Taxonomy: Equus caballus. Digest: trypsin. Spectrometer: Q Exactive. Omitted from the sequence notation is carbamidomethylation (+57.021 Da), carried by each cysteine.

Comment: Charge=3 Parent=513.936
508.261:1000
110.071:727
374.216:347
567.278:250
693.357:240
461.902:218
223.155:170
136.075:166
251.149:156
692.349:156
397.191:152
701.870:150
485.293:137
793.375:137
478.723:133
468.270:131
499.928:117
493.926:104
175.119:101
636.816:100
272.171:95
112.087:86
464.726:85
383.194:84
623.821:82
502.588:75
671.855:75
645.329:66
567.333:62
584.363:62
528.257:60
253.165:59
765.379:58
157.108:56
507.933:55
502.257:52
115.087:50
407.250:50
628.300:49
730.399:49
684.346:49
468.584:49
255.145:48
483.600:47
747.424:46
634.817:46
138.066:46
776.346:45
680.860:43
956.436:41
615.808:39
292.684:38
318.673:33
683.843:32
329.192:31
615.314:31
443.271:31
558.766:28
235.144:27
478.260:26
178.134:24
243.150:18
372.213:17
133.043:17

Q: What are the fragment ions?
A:
175.119	y1 +R
272.171	y2 +P
485.293	y4 +GR
243.150	y4²⁺
584.363	y5 +V
292.684	y5²⁺
747.424	y6 +Y
374.216	y6²⁺
567.278	y9²⁺ +PCE
645.329	y10²⁺ +R
701.870	y11²⁺ +L
251.149	b2 +HL
407.250	b3 +R
793.375	b6 +PCE
397.191	b6²⁺
956.436	b7 +Y
478.723	b7²⁺
528.257	b8²⁺ +V
634.817	b10²⁺ +GR
157.108	y1-H2O
255.145	y2-NH3
468.270	y4-NH3
567.333	y5-NH3
730.399	y6-NH3
558.766	y9-NH3²⁺
636.816	y10-NH3²⁺
693.357	y11-NH3²⁺
776.346	b6-NH3
223.155	a2
765.379	a6
507.933	precursor-H2O³⁺
508.261	precursor-NH3³⁺
110.071	imm H
112.087	imm R-NH3
133.043	imm C(cam)
136.075	imm Y

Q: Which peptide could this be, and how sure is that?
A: {"HLRPCEYVGRPR": "secure, 99%"}

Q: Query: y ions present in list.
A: y1, y2, y4, y5, y6, y9, y10 and y11.

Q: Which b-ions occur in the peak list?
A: b2, b3, b6, b7, b8 and b10.

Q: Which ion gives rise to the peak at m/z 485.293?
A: The signal at m/z 485.293 is annotated y4: the last 4 residues (GRPR), charge 1+.

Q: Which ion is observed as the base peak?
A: It is precursor-NH3³⁺ at m/z 508.261: the whole peptide after loss of ammonia.